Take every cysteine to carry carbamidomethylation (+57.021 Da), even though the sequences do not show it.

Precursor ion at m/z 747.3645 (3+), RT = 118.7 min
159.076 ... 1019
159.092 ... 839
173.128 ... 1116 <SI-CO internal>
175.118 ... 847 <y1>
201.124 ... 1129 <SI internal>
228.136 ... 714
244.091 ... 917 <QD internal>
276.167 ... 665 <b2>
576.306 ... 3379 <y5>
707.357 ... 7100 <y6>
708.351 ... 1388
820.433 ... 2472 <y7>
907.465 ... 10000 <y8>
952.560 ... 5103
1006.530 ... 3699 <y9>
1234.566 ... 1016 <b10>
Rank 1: FKQQDANECLVSIMSNVTR 90%
Chemical formula: C93H154N28O32S2; Theoretical neutral mass: 2239.0725 Da; Error: -0.4 ppm; Share of listed intensity explained: 78%; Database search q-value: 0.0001; Source protein: Ubiquitin carboxyl-terminal hydrolase 14 (usp-14, Q17361); Protein's organism: Caenorhabditis elegans; Measured neutral mass: 2239.072 Da

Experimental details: Species: Caenorhabditis elegans. Sample conditions: material: whole animals, neuronal proteins labelled by TurboID; genotype: pkc-1(nj3) loss of function; pan-neuronal TurboID; time: young adult; extract: streptavidin-enriched proteins, total peptides. Proteolysis: trypsin. Mass spectrometer: Q Exactive HF. Fragmentation method: HCD.